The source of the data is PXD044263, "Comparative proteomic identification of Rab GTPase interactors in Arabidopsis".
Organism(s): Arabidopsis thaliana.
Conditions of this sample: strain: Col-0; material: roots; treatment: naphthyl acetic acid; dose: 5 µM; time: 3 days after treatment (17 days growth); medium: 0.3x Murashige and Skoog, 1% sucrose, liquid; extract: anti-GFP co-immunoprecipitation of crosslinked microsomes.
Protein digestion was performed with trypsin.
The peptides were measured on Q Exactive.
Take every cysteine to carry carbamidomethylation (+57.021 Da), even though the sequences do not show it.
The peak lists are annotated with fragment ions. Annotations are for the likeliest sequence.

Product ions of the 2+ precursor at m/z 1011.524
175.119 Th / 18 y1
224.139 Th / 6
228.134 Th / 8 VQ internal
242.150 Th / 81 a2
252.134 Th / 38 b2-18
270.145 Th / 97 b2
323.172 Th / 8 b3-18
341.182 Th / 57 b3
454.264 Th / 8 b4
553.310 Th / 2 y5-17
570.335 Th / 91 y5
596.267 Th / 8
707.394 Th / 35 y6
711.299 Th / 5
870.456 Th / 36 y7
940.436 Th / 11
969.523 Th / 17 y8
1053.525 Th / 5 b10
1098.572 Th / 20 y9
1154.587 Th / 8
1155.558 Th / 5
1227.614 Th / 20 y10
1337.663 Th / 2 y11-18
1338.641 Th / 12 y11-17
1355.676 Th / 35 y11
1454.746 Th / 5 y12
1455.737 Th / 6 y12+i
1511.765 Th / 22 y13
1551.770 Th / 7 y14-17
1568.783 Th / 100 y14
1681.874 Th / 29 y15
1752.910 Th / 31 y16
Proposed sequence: [+42.0106]-NIAIGGVQEEVYHPNALR
Match confidence: 0.80
Also possible: none